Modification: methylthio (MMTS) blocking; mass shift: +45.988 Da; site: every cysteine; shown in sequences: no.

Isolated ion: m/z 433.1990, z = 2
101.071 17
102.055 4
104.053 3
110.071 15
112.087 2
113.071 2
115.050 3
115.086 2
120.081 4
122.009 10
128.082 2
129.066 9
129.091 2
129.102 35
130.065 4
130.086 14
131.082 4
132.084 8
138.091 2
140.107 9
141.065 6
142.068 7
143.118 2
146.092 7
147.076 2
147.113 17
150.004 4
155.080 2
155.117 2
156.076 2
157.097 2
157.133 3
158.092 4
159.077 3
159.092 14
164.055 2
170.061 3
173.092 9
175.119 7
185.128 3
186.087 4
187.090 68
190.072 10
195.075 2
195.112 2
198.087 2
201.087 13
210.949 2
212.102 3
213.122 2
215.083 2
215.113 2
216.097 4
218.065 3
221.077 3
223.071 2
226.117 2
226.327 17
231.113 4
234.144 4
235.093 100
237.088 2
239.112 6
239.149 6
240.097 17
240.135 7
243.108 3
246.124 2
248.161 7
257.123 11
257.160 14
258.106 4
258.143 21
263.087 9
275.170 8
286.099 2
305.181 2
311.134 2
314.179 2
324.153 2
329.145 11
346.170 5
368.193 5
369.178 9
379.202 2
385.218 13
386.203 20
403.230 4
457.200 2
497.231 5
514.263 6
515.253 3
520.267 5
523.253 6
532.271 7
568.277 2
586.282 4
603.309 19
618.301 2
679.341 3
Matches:
1. CLAEQQK, probability 99%
Chemical formula: C34H60N10O12S2 | Monoisotopic mass: 864.3834 Da | Intensity explained: 45% | Backbone bonds with an ion: 5 of 6 | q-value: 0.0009 | Precursor neutral mass: 864.383 Da | Residues the ladder does not order: C1-L2
Ions assigned: [(101.071, "imm(Q)"), (102.055, "imm(E)"), (122.009, "a1"), (129.102, "y1-H2O"), (130.086, "y1-NH3"), (147.113, "y1"), (235.093, "a2"), (257.160, "y2-H2O"), (258.143, "y2-NH3"), (263.087, "b2"), (275.170, "y2"), (311.134, "int(AEQ-H2O)"), (329.145, "int(AEQ)"), (385.218, "y3-H2O"), (386.203, "y3-NH3"), (403.230, "y3"), (457.200, "int(AEQQ)"), (514.263, "y4-H2O"), (515.253, "y4-NH3"), (532.271, "y4"), (586.282, "y5-NH3"), (603.309, "y5")]

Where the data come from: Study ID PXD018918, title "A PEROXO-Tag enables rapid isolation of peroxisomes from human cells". organism=Homo sapiens. Sample details: strain: HEK293T; material: whole-cell lysate; extract: none (whole-cell digest); pool: Control-PEROXO and HA-PEROXO cells combined, high pH fractionated. The sample was digested using trypsin. These spectra were measured on Q Exactive HF-X.